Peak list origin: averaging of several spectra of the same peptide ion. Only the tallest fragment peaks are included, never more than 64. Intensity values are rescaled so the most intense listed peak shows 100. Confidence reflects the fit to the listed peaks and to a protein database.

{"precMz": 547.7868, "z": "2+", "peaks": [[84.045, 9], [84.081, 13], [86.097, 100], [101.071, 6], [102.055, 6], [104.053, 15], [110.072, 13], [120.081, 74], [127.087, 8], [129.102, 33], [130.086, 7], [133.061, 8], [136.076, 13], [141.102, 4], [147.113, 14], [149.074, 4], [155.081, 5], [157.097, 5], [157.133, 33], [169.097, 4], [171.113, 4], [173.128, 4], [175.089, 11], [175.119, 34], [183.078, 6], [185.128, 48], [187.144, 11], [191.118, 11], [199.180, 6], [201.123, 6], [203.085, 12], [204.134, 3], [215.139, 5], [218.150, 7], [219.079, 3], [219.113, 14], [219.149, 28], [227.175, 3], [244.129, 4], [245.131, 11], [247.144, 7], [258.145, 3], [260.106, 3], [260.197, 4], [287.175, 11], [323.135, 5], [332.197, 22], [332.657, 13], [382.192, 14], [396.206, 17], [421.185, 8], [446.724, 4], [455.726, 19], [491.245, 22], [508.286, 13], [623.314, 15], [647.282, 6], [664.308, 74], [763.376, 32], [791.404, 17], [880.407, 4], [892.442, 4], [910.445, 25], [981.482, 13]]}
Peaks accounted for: 175.12 is y(1), 421.19 is y(3), 664.31 is y(5), 332.66 is y(5)^2, 763.38 is y(6), 382.19 is y(6)^2, 910.45 is y(7), 455.73 is y(7)^2, 981.48 is y(8), 491.25 is y(8)^2, 185.13 is b(2), 332.20 is b(3), 647.28 is y(5)-NH3, 892.44 is y(7)-H2O, 446.72 is y(7)-H2O^2, 157.13 is a(2), 191.12 is internal AF-CO, 219.11 is internal AF, 219.15 is internal FV-CO, 244.13 is internal N(deam)K, 247.14 is internal FV, 84.08 is Imm-K-NH3, 86.10 is Imm-L/I, 104.05 is Imm-M, 120.08 is Imm-F
Top candidate: IAFVN(deam)KMDR
Chance of being right: 0.99
Modifications: deamidation on N5
Elemental formula: C48H79N13O14S
Calculated mass: 1093.5590 Da
Explained intensity: 66%
From protein: Elongation factor G (fusA, P0A6M8)
Location: 138-146
Organism: Escherichia coli

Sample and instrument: The sample was prepared from Escherichia coli. The peptide ions were fragmented by HCD.